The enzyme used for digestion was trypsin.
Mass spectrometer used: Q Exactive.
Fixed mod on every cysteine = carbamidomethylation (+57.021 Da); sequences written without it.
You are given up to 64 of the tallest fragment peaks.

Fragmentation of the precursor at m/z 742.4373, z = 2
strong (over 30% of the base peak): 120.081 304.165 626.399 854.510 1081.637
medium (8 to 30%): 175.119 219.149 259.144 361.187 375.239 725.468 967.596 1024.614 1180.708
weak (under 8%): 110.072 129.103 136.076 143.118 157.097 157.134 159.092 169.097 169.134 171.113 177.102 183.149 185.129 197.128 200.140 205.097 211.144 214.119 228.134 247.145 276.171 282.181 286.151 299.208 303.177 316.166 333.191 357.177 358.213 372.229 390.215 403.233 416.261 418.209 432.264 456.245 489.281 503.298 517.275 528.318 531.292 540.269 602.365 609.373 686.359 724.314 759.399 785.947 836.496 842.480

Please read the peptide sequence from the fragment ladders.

Precursor (2+) at m/z 742.4373: neutral mass 1482.860 Da.

y-ion ladder, read starting at the C-terminus, from H2O plus a proton (19.018):
y1 175.119: +156.101 = R
y2 303.177: +128.058 = Q
y3 416.261: +113.084 = L/I
y5 626.399: +210.138 = a gap that fits L/I + P (order open)
y6 725.468: +99.069 = V
y7 854.510: +129.042 = E
y8 967.596: +113.086 = L/I
y9 1024.614: +57.018 = G
y10 1081.637: +57.023 = G
y11 1180.708: +99.071 = V
Final y -> MH+: 303.16 = a gap that fits F + R (order open)

The b-ion series, read from the N-terminus, with a start of 1.007 (one proton):
b? 157.097: +156.090 = a gap that fits R, or G + V (order open)
b? 304.165: +147.068 = F
b? 403.233: +99.068 = V
b? 517.275: +114.042 = perhaps N, or G + G
b? 759.399: +242.124 = a gap that fits E + L/I, or K + N (order open)

From these steps alone: (156.090 Da)FVGGLEV(210.138 Da)LQR. L is written for L/I.

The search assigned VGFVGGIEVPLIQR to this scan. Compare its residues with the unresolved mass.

VG weighs 156.090, for the gap of 156.090.
PL weighs 210.137, for the gap of 210.138.
The peptide's calculated mass is 1482.856 Da.

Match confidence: very strong, 99%
Assignments: {"Imm-F": 120.081, "a2": 129.103, "internal GI-CO": 143.118, "b2": 157.097, "internal VP-CO": 169.134, "internal GI": 171.113, "y1": 175.119, "internal GF-CO": 177.102, "internal PL-CO": 183.149, "internal VP": 197.128, "internal GF": 205.097, "internal PL": 211.144, "internal VGG": 214.119, "internal FV-CO": 219.149, "internal GGI": 228.134, "internal FV": 247.145, "a3": 276.171, "y2": 303.177, "b3": 304.165, "internal GGIE": 357.177, "internal GFVG": 361.187, "a4": 375.239, "b4": 403.233, "y3": 416.261, "a6": 489.281, "b6": 517.275, "y5-NH3": 609.373, "y5": 626.399, "y6": 725.468, "b8": 759.399, "y7-H2O": 836.496, "y7": 854.510, "y8": 967.596, "y9": 1024.614, "y10": 1081.637, "y11": 1180.708}